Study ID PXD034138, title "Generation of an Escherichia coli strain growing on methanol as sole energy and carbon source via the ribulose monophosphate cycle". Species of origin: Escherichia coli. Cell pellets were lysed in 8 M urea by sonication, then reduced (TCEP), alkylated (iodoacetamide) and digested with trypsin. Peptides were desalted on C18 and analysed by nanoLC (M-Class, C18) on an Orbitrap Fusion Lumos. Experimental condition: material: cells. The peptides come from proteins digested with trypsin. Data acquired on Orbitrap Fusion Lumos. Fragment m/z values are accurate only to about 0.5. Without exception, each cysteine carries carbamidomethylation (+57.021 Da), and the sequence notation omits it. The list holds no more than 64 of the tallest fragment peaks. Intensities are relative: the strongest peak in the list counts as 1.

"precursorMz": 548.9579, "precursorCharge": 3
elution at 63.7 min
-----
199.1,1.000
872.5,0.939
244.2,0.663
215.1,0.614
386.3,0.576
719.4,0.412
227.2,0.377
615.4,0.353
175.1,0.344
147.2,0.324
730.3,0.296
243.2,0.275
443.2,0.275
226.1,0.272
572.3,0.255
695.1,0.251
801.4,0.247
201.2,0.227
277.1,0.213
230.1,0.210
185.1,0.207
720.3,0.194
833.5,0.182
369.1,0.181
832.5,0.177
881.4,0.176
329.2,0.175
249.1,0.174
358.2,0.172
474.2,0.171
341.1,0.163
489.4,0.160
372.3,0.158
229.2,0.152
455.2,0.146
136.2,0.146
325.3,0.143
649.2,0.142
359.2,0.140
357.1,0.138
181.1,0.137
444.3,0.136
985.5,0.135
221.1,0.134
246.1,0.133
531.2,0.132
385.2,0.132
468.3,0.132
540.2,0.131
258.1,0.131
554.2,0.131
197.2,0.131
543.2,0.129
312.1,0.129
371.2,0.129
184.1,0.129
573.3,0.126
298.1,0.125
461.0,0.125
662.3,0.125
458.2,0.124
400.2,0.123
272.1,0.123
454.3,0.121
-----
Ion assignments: [(147.2, "y1"), (244.2, "y2"), (372.3, "y3"), (443.2, "y4"), (719.4, "y6"), (832.5, "y7"), (243.2, "b2"), (357.1, "b3"), (358.2, "b7(2+)"), (227.2, "y2-NH3"), (215.1, "a2"), (329.2, "a3"), (572.3, "y5 or a5"), (543.2, "parent-H2O(3+)"), (720.3, "y6+i")]
Ranked matches:
1) IENDQGGVIFEAKPK, high, 99%
Mods: none | Chemical formula: C73H117N19O24 | Calculated monoisotopic mass: 1643.8519 Da | Error: -0.0 ppm | Cleavages seen: 9 of 14 | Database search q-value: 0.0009 | Neutral mass: 1643.852 Da | Order not fixed by the main ion series: I1-E2, D4-G7, F10-E11